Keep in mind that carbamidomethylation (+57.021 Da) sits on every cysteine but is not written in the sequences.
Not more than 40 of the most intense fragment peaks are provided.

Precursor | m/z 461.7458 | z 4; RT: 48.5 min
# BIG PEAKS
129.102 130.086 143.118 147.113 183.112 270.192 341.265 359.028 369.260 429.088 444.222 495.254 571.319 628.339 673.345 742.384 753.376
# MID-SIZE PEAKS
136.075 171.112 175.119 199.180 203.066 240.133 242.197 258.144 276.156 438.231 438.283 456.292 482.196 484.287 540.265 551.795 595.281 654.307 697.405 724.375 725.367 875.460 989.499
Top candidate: RLVSDGNINSDRIQEK (secure)
PTMs: none
Monoisotopic mass: 1842.9548 Da
Share of listed intensity explained: 57%
Bonds covered: 10 of 15
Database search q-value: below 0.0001
Protein match: Spectrin beta chain, non-erythrocytic 1 (Sptbn1, Q62261)
Location: 1234-1249
Taxon: Mus musculus
Measured neutral mass: 1842.954 Da
Interpreted peaks: 129.102 is y_1-H2O; 130.086 is y_1-NH3; 147.113 is y_1; 203.066 is internal-SD; 242.197 is a_2; 258.144 is y_2-H2O; 270.192 is b_2; 276.156 is y_2; 341.265 is a_3; 369.260 is b_3; 438.231 is y_7²⁺; 438.283 is b_4-H2O; 456.292 is b_4; 495.254 is y_8²⁺; 551.795 is y_9²⁺; 571.319 is b_5; 628.339 is b_6; 724.375 is b_7-H2O; 742.384 is b_7; 875.460 is y_7; 989.499 is y_8

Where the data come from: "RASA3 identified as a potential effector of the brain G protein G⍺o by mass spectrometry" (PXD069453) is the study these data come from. Sampled organism(s): Mus musculus. Conditions of this sample: material: whole brain lysate immunoprecipitate; treatment: control IgG IP; extract: gel plug in-gel tryptic digest. Proteolysis: trypsin. Recorded on Q Exactive Plus.